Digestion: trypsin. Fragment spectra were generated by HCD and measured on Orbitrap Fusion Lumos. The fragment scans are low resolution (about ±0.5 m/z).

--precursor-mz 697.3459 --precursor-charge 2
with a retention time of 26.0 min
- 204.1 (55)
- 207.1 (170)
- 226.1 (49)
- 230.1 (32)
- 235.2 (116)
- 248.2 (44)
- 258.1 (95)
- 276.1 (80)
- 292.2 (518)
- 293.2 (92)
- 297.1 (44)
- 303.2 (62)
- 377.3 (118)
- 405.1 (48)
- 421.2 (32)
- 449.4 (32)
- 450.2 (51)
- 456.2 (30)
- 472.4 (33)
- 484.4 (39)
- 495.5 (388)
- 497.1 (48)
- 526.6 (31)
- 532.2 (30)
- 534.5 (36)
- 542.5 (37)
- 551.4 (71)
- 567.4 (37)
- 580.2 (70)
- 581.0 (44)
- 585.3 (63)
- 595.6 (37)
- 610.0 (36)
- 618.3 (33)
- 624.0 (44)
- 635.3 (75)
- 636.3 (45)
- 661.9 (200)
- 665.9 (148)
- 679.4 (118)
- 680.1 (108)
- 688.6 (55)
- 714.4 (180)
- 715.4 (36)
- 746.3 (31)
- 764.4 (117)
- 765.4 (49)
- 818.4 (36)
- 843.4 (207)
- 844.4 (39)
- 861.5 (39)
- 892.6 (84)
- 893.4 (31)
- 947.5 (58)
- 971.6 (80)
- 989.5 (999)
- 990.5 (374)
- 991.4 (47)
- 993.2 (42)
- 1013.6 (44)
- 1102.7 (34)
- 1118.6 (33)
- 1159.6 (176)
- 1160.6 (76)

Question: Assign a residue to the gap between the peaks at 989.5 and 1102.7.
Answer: The separation is 113.2, consistent with leucine or isoleucine (L/I) at residue mass 113.1.

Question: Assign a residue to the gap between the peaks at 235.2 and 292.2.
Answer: The gap equals 57.0 and corresponds to glycine (G), which has a residue mass of 57.0.

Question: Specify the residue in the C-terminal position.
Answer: That is lysine (K).

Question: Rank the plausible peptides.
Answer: AYGLPKETEEEK (0.99)

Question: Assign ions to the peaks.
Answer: 276.1 is y2+; 635.3 is y5+; 764.4 is y6+; 892.6 is y7+; 989.5 is y8+; 1102.7 is y9+; 1159.6 is y10+; 661.9 is y11++; 235.2 is b2+; 292.2 is b3+; 1118.6 is b10+; 258.1 is y2-H2O+; 618.3 is y5-NH3+; 746.3 is y6-H2O+; 484.4 is b5-H2O+; 843.4 is b8-NH3+; 207.1 is a2+; 377.3 is a4+; 495.5 is y8++ or b9++; 971.6 is b9-H2O+ or y8-H2O+; 765.4 is y6+ isotope; 844.4 is b8-NH3+ isotope; 893.4 is y7+ isotope; 990.5 is y8+ isotope; 1160.6 is y10+ isotope

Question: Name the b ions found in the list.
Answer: b2, b3 and b10.

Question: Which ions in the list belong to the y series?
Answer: y2, y5, y6, y7, y8, y9, y10 and y11.